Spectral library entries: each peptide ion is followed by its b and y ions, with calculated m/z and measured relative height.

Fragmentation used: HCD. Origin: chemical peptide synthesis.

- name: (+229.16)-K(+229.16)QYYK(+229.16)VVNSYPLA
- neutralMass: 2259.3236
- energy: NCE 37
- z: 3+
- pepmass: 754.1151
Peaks
203.139  0.403 "y2"
294.218  0.110 "b1 2+"
300.192  1.000 "y3"
358.247  0.098 "b2 2+"
439.779  0.146 "b3 2+"
463.255  0.085 "y4"
521.310  0.061 "b4 2+"
587.428  0.207 "b1"
699.939  0.573 "b5 2+"
715.487  0.098 "b2"
749.473  0.415 "b6 2+"
799.008  0.415 "b7 2+"
856.029  0.805 "b8 2+"
878.550  0.134 "b3"
899.545  0.683 "b9 2+"
981.077  0.134 "b10 2+"
1041.613  0.049 "b4"

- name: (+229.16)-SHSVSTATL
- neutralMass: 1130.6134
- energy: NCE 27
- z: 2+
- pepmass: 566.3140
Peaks
132.102  0.053 "y1"
233.150  0.573 "y2"
304.187  0.067 "y3"
320.684  0.120 "b4 2+"
364.200  0.160 "b5 2+"
414.724  0.413 "b6 2+"
450.243  0.827 "b7 2+"
454.261  0.053 "b2"
492.266  0.586 "y5"
500.767  1.000 "b8 2+"
541.293  0.080 "b3"
640.362  0.333 "b4"
727.394  0.173 "b5"
828.441  0.160 "b6"
899.478  0.347 "b7"

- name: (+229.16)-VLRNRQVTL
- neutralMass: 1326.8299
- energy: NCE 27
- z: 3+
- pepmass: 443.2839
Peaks
132.102  0.781 "y1"
233.150  1.000 "y2"
299.716  0.415 "b3 2+"
329.239  0.146 "b1"
356.737  0.146 "b4 2+"
434.788  0.732 "b5 2+"
442.323  0.073 "b2"
498.817  0.098 "b6 2+"
500.307  0.098 "y8 2+"
548.351  0.073 "b7 2+"
598.875  0.049 "b8 2+"
616.378  0.098 "y5"
730.421  0.122 "y6"

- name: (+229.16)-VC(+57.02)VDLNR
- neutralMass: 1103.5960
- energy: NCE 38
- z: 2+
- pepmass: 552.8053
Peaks
175.119  0.500 "y1"
289.162  0.067 "y2"
329.239  0.250 "b1"
402.246  1.000 "y3"
489.269  0.250 "b2"
517.273  0.050 "y4"
588.338  0.100 "b3"
616.341  0.033 "y5"
703.365  0.900 "b4"
776.372  0.167 "y6"
816.449  0.100 "b5"
930.492  0.100 "b6"

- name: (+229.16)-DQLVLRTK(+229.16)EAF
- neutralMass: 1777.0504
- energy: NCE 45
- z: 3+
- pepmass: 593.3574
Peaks
166.086  0.180 "y1"
237.123  0.060 "y2"
345.197  0.640 "b1"
473.256  1.000 "b2"
477.800  0.080 "b6 2+"
490.790  0.030 "y6 2+"
547.332  0.040 "y7 2+"
586.340  0.880 "b3"
596.866  0.050 "y8 2+"
653.408  0.040 "y9 2+"
685.408  0.460 "b4"
717.438  0.240 "y10 2+"
723.424  0.100 "y4"
771.474  0.010 "b9 2+"
798.492  0.120 "b5"
824.472  0.150 "y5"
980.573  0.010 "y6"
1055.641  0.030 "b7"
1093.657  0.020 "y7"
1192.725  0.010 "y8"

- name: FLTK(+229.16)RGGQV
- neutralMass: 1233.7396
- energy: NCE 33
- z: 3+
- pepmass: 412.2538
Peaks
118.086  0.070 "y1"
261.160  0.060 "b2"
437.277  0.050 "y6 2+"
466.798  0.020 "b6 2+"
487.801  1.000 "y7 2+"
495.308  0.110 "b7 2+"
516.289  0.030 "y5"
544.343  0.450 "y8 2+"
559.338  0.280 "b8 2+"

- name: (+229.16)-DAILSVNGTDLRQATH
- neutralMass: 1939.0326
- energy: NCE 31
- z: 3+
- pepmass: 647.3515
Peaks
156.077  1.000 "y1"
257.124  0.140 "y2"
306.664  0.010 "y5 2+"
328.162  0.030 "y3"
345.197  0.070 "b1"
363.206  0.270 "y6 2+"
416.234  0.100 "b2"
420.720  0.030 "y7 2+"
456.220  0.020 "y4"
471.244  0.030 "y8 2+"
499.754  0.080 "y9 2+"
529.318  0.330 "b3"
556.776  0.140 "y10 2+"
606.310  0.060 "y11 2+"
612.321  0.060 "y5"
642.402  0.260 "b4"
649.826  0.050 "y12 2+"
706.368  0.010 "y13 2+"
725.405  0.110 "y6"
729.434  0.360 "b5"
742.917  0.050 "b12 2+"
798.429  0.020 "y15 2+"
806.946  0.050 "b13 2+"
828.503  0.100 "b6"
840.432  0.080 "y7"
842.465  0.160 "b14 2+"
892.989  0.410 "b15 2+"
941.480  0.050 "y8"
942.546  0.040 "b7"
998.501  0.110 "y9"
1112.544  0.140 "y10"
1211.613  0.010 "y11"
1215.642  0.060 "b10"
1298.645  0.020 "y12"

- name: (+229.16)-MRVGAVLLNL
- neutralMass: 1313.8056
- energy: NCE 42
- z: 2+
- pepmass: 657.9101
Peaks
132.102  0.100 "y1"
246.145  0.200 "y2"
359.229  0.090 "y3"
361.211  0.050 "b1"
372.723  0.310 "b5 2+"
422.257  0.810 "b6 2+"
478.799  1.000 "b7 2+"
517.312  0.070 "b2"
535.341  0.340 "b8 2+"
592.363  0.200 "b9 2+"
673.402  0.040 "b4"
744.439  0.210 "b5"
843.507  0.500 "b6"
954.609  0.010 "y9"
956.591  0.380 "b7"
1069.675  0.060 "b8"
1183.718  0.030 "b9"

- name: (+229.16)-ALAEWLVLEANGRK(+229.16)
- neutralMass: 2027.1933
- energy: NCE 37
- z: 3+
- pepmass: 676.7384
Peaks
295.203  0.250 "y3 2+"
301.207  0.550 "b1"
376.276  0.650 "y1"
387.743  0.900 "y5 2+"
414.291  0.400 "b2"
452.264  0.100 "y6 2+"
485.328  0.300 "b3"
508.806  0.150 "y7 2+"
558.340  0.200 "y8 2+"
589.398  0.100 "y3"
614.371  1.000 "b4"
614.882  0.150 "y9 2+"
703.441  0.100 "y4"
707.922  0.400 "y10 2+"
772.443  0.350 "y11 2+"
774.478  0.300 "y5"
800.450  1.000 "b5"
807.962  0.500 "y12 2+"
826.970  0.100 "b13 2+"
864.504  0.500 "y13 2+"
903.521  0.350 "y6"
913.534  1.000 "b6"
1012.603  0.500 "b7"
1016.605  0.500 "y7"
1115.673  0.400 "y8"
1125.687  0.100 "b8"
1228.757  0.250 "y9"
1254.729  0.100 "b9"
1414.837  0.100 "y10"

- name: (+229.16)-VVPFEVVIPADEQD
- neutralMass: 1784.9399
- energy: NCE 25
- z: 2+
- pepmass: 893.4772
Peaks
262.103  0.080 "y2"
329.239  0.020 "b1"
391.146  0.010 "y3"
428.307  0.120 "b2"
506.173  0.020 "y4"
674.263  1.000 "y6"
787.347  0.110 "y7"
801.471  0.070 "b5"
900.539  0.110 "b6"
999.608  0.330 "b7"
1112.692  0.720 "b8"
1280.782  0.020 "b10"
1395.808  0.010 "b11"
1524.851  0.020 "b12"